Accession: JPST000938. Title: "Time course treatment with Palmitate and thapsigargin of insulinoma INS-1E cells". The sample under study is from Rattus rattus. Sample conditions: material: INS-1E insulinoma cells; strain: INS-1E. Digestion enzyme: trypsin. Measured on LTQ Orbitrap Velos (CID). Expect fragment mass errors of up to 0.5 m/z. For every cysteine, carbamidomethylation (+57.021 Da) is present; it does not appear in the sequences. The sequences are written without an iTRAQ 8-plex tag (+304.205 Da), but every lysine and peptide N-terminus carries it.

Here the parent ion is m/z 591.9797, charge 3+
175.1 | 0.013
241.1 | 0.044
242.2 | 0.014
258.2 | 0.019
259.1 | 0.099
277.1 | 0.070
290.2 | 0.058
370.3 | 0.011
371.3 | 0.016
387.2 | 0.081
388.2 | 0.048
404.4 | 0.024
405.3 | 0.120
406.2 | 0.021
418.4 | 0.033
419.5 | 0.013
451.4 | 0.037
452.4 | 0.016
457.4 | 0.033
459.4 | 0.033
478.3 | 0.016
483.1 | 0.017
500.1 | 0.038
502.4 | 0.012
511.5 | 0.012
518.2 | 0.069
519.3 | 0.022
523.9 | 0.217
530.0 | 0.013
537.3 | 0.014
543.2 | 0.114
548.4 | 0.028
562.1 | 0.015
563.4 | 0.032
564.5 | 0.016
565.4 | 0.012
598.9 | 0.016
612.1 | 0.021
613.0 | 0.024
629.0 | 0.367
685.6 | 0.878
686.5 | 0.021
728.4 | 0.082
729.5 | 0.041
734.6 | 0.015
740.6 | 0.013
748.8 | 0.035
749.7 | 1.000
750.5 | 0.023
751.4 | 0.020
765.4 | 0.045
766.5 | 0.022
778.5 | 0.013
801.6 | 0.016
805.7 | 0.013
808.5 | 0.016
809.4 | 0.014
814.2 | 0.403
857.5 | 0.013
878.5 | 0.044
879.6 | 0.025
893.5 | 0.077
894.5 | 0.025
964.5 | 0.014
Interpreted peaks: 749.7: b11++ | 685.6: b10++ | 814.2: b12++ | 629.0: b9++ | 523.9: b7++ | 405.3: y3 | 259.1: y2-H2O | 728.4: y6 | 387.2: y3-H2O | 277.1: y2 | 518.2: y4 | 729.5: y6 iso1 | 459.4: b6++ | 404.4: b1 | 519.3: y4 iso1 | 406.2: y3 iso1
Interpretation: VQGGDREPLLQEE (very high, 99%)
Modified residues: only the fixed ones | Chemical formula: C68[13C]7H124N21[15N]O27 | Mass error: -2.2 ppm | Bond coverage: 7 of 12 | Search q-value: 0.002 | Source protein: RING finger protein 112 (Rnf112, O70418) | Protein positions: 619-631 | Precursor neutral mass: 1772.917 Da | Order not shown by the fragments: Q2-R6, P8-L9